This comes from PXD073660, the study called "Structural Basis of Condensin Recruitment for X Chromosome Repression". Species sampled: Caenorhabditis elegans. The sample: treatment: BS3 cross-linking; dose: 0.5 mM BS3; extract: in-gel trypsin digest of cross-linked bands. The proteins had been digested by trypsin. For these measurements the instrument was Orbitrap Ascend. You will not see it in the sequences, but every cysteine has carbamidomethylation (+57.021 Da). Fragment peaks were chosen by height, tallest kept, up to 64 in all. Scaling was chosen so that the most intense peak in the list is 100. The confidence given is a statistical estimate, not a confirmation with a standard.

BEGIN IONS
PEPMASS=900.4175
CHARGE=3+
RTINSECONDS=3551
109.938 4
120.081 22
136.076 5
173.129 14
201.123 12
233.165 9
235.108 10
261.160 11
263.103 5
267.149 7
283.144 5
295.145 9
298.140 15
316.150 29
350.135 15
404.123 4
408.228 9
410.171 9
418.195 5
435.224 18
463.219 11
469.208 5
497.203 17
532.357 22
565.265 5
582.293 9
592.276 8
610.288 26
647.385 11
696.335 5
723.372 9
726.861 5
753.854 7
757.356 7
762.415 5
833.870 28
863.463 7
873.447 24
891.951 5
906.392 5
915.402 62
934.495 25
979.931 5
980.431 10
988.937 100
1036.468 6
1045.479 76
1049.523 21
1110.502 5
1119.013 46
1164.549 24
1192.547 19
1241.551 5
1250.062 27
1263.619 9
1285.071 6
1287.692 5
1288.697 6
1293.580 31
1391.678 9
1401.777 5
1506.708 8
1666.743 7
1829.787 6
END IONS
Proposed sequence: ISDFFLFYCDQVDDATDDTRKK [high, 99%]
Formula: C119H175N29O41S
Share of listed intensity explained: 92%
Bond coverage: 18 of 21
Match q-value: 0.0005
Source protein: Condensin complex subunit 1 (dpy-28, Q9U2M1)
Protein's organism: Caenorhabditis elegans
Precursor neutral mass: 2698.231 Da
Residues whose order the peaks leave open: T19-K22
Peak annotations: imm(F) at 120.081; imm(Y) at 136.076; a2 at 173.129; b2 at 201.123; internal FL-28 at 233.165; internal DF-28 at 235.108; internal FL at 261.160; internal DF at 263.103; internal FF-28 at 267.149; internal FF at 295.145; b3-18 at 298.140; b3 at 316.150; internal SDF at 350.135; internal CDQ at 404.123; internal FFL at 408.228; internal DFF at 410.171; a4 at 435.224; b4 at 463.219; internal SDFF at 497.203; y4 at 532.357; a5 at 582.293; b5-18 at 592.276; b5 at 610.288; y5 at 647.385; y12^2 at 696.335; b6 at 723.372; y13^2 at 753.854; y6 at 762.415; y14^2 at 833.870; y7 at 863.463; y15-18^2 at 906.392; y15^2 at 915.402; y8 at 934.495; y16-18^2 at 979.931; y16-17^2 at 980.431; y16^2 at 988.937; y17-18^2 at 1036.468; y17^2 at 1045.479; y9 at 1049.523; y18-17^2 at 1110.502; y18^2 at 1119.013; y10 at 1164.549; y19^2 at 1192.547; y20-17^2 at 1241.551; y20^2 at 1250.062; y11 at 1263.619; y21-17^2 at 1285.071; y21^2 at 1293.580; y12 at 1391.678; y13 at 1506.708; y14 at 1666.743; y15 at 1829.787